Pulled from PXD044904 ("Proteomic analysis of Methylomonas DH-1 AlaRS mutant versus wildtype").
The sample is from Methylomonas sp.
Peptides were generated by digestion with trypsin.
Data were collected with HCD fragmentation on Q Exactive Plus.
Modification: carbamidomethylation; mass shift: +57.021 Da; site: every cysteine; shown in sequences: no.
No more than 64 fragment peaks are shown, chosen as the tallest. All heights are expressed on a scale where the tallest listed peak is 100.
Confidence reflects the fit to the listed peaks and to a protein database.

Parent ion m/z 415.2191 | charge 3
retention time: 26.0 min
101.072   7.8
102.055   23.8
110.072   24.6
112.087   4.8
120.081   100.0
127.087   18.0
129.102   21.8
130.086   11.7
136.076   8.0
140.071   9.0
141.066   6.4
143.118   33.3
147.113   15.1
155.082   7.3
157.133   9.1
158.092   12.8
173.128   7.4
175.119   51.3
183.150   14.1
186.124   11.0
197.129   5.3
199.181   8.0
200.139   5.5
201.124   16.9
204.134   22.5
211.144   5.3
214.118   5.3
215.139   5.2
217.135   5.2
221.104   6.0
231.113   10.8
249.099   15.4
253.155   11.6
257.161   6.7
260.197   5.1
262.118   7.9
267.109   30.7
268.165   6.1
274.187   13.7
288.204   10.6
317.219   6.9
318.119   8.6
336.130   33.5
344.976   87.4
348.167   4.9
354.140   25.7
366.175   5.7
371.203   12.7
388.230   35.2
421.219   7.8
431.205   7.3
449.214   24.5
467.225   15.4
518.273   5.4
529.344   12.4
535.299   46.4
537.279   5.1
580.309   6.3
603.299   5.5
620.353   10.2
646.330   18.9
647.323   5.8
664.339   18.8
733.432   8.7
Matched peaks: imm. F = 120.081, y1 = 175.119, y4 = 535.299, y3 = 388.230, b3-H2O = 336.130, b2 = 267.109, b3 = 354.140, imm. H = 110.072, b4-H2O = 449.214, a1 = 102.055, y5-H2O = 646.330, y5 = 664.339, internal SL = 201.124, b4 = 467.225, b2-H2O = 249.099, y2 = 274.187, y1-NH3 = 158.092, y3-NH3 = 371.203, internal NV-CO = 186.124, internal FN = 262.118, internal SL-CO = 173.128, y2-NH3 = 257.161, b5 = 580.309, y4-NH3 = 518.273, internal NV = 214.118, imm. R-NH3 = 112.087
Best hit: EHSLLEFNVR
Estimated probability: 99%
Next best: n/a
PTMs: none; Elemental formula: C55H86N16O17; Monoisotopic mass: 1242.6357 Da; Cleavages seen: 8 of 9; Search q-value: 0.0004; Protein match: Polyphosphate kinase (ppk, A0AA91I696); Observed mass: 1242.635 Da; Order not shown by the fragments: E1-H2